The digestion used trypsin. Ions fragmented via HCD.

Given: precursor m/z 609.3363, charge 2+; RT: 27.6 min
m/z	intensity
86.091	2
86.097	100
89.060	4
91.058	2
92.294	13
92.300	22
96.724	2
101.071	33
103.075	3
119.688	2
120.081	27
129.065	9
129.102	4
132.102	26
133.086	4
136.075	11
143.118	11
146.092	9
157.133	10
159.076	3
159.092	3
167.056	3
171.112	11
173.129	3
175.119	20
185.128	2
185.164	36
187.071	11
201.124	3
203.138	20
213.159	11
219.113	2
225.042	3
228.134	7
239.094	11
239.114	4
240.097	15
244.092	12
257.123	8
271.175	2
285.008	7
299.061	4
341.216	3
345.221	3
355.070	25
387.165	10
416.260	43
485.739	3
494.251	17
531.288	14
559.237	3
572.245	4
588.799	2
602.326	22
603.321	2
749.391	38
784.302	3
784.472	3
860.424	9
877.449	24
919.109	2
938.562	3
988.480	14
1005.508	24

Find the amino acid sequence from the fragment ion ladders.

The precursor appears at m/z 609.3363 with charge 2+; its neutral mass is 1216.658 Da.

With water plus a proton (19.018) as the starting point, the y ladder from the C-terminus reads:
y1 175.119: +156.101 = R
y3 345.221: +170.102 = possibly A + V, or G + L/I (order not shown)
y4 416.260: +71.039 = A
y5 531.288: +115.028 = D
y6 602.326: +71.038 = A
y7 749.391: +147.065 = F
y8 877.449: +128.058 = Q
y9 1005.508: +128.059 = Q
What is left from the last y ion to MH+: 212.16 = possibly L/I + V (order not shown)

Reading the b ions from the N-terminus, with a proton (1.007) as the start:
b2 213.159: +212.152 = possibly L/I + V (order not shown)
b3 341.216: +128.057 = Q

That gives [212.152 Da]QQFADA[170.102 Da]R; these steps do not settle the rest.

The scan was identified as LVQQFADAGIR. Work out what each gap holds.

212.152: LV, 212.152 by calculation
170.102: GI, 170.106 by calculation
Calculated mass 1216.656 Da; observed 1216.658 Da.

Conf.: confident, 99%
What each peak is:
86.10: L/I immonium
101.07: Q immonium
120.08: F immonium
129.07: AG internal
143.12: GI-CO internal
159.08: AD-CO internal
171.11: GI internal
175.12: y1
185.16: a2
187.07: AD internal
213.16: b2
219.11: FA internal
228.13: VQ internal
244.09: DAG internal
257.12: QQ internal
271.18: y2-NH3
341.22: b3
345.22: y3
416.26: y4
494.25: y9-H2O^2+
531.29: y5
602.33: y6
749.39: y7
860.42: y8-NH3
877.45: y8
988.48: y9-NH3
1005.51: y9